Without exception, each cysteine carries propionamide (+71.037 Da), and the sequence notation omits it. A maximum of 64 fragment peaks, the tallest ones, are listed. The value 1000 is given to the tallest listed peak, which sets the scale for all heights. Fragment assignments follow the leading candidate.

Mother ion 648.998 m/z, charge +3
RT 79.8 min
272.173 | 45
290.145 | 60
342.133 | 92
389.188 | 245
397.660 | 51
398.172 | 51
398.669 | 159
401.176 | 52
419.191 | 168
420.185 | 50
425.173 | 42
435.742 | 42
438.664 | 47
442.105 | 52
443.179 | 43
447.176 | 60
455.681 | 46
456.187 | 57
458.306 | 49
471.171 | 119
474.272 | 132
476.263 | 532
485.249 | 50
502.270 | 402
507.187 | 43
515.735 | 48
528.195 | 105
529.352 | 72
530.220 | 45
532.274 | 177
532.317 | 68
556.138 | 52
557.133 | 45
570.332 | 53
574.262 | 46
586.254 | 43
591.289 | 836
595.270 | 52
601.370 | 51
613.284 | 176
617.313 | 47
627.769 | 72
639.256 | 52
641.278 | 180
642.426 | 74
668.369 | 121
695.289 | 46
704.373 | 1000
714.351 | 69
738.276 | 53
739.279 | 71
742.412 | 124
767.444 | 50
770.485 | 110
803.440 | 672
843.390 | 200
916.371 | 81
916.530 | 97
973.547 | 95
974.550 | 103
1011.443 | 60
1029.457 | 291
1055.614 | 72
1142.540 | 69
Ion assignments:
- 272.173: y2 +PR
- 476.263: y4 +GF
- 591.289: y5 +D
- 704.373: y6 +I
- 803.440: y7 +V
- 916.530: y8 +I
- 973.547: y9 +G
- 389.188: b3 +LM[Oxidation]Q
- 502.270: b4 +I
- 714.351: b6 +PD
- 843.390: b7 +E
- 1029.457: b9 +EG
- 1142.540: b10 +I
- 574.262: y5-NH3
- 485.249: b4-NH3
- 1011.443: b9-H2O
- 474.272: a4
- 342.133: internal-PDE
- 471.171: internal-PDEE
- 528.195: internal-PDEEG
- 641.278: internal-PDEEGI
- 974.550: y9 13C
Top candidate: LM[Oxidation]QIPDEEGIVIDGFPR (very high)
Modifications: oxidation on M2
Chemical formula: C86H137N21O28S
Source protein: Adenylate kinase isoenzyme 5 (AK5, Q9Y6K8)
Location: 206-222
Organism: Homo sapiens
Neutral mass: 1943.972 Da
Order taken from the database: L1-Q3, P5-D6, G14-F15, P16-R17

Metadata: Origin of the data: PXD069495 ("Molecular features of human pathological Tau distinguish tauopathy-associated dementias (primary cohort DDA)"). Sample species: Homo sapiens. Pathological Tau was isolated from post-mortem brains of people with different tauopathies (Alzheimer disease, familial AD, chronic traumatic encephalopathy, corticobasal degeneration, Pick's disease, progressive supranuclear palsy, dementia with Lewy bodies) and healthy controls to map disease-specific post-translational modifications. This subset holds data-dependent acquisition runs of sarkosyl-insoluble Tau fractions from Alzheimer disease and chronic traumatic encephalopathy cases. Experimental condition: material: cerebral cortex; clinical group: chronic traumatic encephalopathy; extract: sarkosyl-insoluble fraction. The protein sample was treated with trypsin for digestion. MS used: timsTOF Pro.